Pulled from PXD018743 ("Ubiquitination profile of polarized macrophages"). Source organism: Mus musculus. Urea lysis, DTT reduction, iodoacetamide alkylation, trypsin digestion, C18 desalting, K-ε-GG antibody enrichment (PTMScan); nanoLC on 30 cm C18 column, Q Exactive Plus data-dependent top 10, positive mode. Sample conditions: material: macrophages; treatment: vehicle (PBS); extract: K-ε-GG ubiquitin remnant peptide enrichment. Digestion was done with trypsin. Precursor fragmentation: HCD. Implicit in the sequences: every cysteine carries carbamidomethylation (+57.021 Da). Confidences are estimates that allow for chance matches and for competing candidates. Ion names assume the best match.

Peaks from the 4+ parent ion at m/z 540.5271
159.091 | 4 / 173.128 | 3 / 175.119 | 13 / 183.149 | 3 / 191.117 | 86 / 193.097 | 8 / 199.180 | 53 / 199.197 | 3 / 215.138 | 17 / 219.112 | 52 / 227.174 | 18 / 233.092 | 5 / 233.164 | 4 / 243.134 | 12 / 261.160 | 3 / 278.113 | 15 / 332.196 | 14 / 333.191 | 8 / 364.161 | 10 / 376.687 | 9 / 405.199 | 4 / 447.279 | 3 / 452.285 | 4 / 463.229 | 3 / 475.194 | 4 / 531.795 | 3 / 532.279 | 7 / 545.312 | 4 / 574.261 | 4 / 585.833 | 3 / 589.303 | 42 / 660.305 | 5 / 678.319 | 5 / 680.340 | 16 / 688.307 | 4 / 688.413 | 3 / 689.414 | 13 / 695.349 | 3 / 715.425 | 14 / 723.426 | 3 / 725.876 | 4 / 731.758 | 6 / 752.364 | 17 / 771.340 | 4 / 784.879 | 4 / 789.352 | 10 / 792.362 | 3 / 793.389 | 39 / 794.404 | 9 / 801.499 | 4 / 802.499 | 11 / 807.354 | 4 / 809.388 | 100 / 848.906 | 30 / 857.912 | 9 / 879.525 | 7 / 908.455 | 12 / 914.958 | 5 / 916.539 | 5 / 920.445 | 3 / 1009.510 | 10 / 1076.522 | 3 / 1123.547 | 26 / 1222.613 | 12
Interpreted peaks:
- y1 +R, 175.12
- y3 +K(gg)D, 532.28
- y4 +G, 589.30
- y5 +Y, 752.36
- y5²⁺, 376.69
- y6 +G, 809.39
- y6²⁺, 405.20
- y7 +V, 908.46
- y8 +T, 1009.51
- y9 +N, 1123.55
- y10 +V, 1222.61
- y11²⁺ +H, 680.34
- y13²⁺ +PE, 793.39
- y14²⁺ +E, 857.91
- b2 +AF, 219.11
- b3 +L, 332.20
- y6-NH3, 792.36
- y13-NH3²⁺, 784.88
- y14-H2O²⁺, 848.91
- a2, 191.12
- internal-LI-CO, 199.18
- internal-IE-CO, 215.14
- internal-LI, 227.17
- internal-FL-CO, 233.16
- internal-IE, 243.13
- internal-FL, 261.16
- internal-GYG, 278.11
- internal-PEH, 364.16
- internal-YGK(gg), 463.23
- internal-PEHVNT, 678.32
Peptide candidates:
1. AFLIEPEHVNTVGYGK(gg)DR [high]
Monoisotopic mass: 2158.0807 Da | Precursor error: -0.7 ppm | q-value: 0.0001 | Source protein: Deubiquitinating protein VCPIP1 (Vcpip1, Q8CDG3) | Protein positions: 166-183 | Precursor neutral mass: 2158.079 Da